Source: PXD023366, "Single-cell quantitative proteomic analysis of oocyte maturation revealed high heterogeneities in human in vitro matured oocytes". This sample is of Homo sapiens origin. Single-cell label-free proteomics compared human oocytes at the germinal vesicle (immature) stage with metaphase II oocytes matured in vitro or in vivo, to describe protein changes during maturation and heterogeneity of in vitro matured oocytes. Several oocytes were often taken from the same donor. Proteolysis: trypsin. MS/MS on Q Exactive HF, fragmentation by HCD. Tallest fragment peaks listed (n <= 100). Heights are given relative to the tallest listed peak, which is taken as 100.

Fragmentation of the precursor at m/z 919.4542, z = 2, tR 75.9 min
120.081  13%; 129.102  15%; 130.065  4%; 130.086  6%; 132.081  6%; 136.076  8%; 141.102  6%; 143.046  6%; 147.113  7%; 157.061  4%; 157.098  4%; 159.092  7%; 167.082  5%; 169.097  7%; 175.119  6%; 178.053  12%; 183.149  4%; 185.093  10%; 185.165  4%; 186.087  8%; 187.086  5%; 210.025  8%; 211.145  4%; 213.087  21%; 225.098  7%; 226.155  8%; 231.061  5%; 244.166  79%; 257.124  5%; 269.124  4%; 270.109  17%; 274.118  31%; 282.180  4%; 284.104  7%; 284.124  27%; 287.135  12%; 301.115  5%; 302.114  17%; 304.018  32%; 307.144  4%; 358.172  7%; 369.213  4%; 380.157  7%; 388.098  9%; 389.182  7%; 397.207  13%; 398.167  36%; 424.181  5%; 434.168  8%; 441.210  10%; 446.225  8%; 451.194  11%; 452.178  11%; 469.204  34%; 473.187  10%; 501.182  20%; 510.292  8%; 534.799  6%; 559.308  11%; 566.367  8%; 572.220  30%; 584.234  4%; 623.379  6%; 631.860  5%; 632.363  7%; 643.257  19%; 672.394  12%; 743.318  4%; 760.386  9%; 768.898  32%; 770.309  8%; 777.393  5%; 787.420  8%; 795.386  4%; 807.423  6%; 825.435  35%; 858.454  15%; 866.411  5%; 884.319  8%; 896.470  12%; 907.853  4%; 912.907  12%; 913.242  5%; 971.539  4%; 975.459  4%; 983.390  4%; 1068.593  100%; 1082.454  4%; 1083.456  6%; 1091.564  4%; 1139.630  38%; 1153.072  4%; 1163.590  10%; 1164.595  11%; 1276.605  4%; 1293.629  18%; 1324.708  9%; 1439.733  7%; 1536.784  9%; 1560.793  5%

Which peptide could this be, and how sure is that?
DWPDGQAPIADILSDPK
Conf.: secure

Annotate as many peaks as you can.
ion	m/z
y1 +K	147.11
y2 +P	244.17
y4 +SD	446.23
y5 +L	559.31
y6 +I	672.39
y7 +D	787.42
y8 +A	858.45
y9 +I	971.54
y10 +P	1068.59
y10(2+)	534.80
y11 +A	1139.63
y13 +GQ	1324.71
y14 +D	1439.73
y15 +P	1536.78
y15(2+)	768.90
b2 +DW	302.11
b7	770.31
y1-H2O	129.10
y1-NH3	130.09
y2-H2O	226.16
y15-NH3(2+)	760.39
b2-H2O	284.10
a2	274.12
GQA internal	257.12
PDG internal	270.11
API internal	282.18
DGQ internal	301.12
PIAD internal	397.21
PDGQ internal	398.17
PDGQA internal	469.20
PIADI internal	510.29
PIADIL internal	623.38
imm. W	159.09